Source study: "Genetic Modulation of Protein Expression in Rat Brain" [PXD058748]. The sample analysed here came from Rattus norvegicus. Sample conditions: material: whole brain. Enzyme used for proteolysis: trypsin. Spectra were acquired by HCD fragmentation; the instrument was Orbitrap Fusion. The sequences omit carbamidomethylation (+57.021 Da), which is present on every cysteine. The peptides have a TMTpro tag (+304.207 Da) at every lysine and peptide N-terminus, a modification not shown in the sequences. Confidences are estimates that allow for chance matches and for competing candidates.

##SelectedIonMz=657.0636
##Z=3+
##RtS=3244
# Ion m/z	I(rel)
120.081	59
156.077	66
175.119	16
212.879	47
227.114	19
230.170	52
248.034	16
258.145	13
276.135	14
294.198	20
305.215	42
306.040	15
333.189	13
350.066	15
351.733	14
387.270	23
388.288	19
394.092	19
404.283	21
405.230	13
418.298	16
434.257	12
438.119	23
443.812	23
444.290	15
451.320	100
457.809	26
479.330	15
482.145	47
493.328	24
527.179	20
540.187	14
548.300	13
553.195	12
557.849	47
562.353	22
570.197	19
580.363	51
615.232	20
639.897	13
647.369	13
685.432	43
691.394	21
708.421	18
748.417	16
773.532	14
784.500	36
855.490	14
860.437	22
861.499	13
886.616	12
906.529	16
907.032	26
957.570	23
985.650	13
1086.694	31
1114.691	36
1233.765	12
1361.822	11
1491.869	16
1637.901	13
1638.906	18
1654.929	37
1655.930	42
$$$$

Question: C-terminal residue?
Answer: Lysine [K].

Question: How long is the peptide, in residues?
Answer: A total of 11 residues.

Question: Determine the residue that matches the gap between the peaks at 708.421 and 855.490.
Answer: A residue mass of 147.068, that of phenylalanine (F), matches the observed gap of 147.069.

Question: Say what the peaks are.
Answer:
mz,ion
451.320,y1 +K
580.363,y2 +E
708.421,y3 +Q
855.490,y4 +F
351.733,b3++ +RLQ
457.809,b5++ +VL
985.650,b6 +A
493.328,b6++
1114.691,b7 +E
557.849,b7++
562.353,y2-H2O
691.394,y3-NH3
685.432,b3-NH3
784.500,b4-NH3
1086.694,a7
120.081,imm. F
305.215,cleaved tag

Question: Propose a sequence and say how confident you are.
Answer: RLQVLAEFQEK, high, 99%

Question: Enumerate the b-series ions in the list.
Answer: b3, b5, b6 and b7.

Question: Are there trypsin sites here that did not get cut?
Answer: 1 missed: after R1.